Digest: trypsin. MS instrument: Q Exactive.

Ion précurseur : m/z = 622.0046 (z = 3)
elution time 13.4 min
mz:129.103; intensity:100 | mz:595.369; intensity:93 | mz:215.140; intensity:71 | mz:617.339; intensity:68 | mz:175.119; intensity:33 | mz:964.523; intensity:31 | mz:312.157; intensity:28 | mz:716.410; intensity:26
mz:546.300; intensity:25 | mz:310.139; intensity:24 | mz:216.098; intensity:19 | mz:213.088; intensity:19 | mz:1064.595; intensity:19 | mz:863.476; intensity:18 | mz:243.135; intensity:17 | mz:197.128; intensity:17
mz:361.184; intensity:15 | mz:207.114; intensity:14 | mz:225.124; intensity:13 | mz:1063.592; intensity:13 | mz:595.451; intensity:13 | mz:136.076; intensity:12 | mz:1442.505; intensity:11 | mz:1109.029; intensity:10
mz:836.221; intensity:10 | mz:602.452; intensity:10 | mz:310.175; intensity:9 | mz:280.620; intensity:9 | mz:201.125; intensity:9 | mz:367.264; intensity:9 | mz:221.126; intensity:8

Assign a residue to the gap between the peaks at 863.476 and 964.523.
The observed gap, 101.047, agrees with the residue mass of threonine (T), 101.048.

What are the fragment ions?
y(1) 175.119; y(3) 361.184; y(5) 546.300; y(6) 617.339; y(7) 716.410; y(8) 863.476; y(9) 964.523; y(10) 1063.592; b(2) 243.135; b(2)-H2O 225.124; a(2) 215.140; int VT 201.125; int TN 216.098

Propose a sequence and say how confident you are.
ELTNSQKVTFVAGKGER (confidence 99%)

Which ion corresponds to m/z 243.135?
The signal at m/z 243.135 is annotated b(2): the first 2 residues (EL), charge 1+.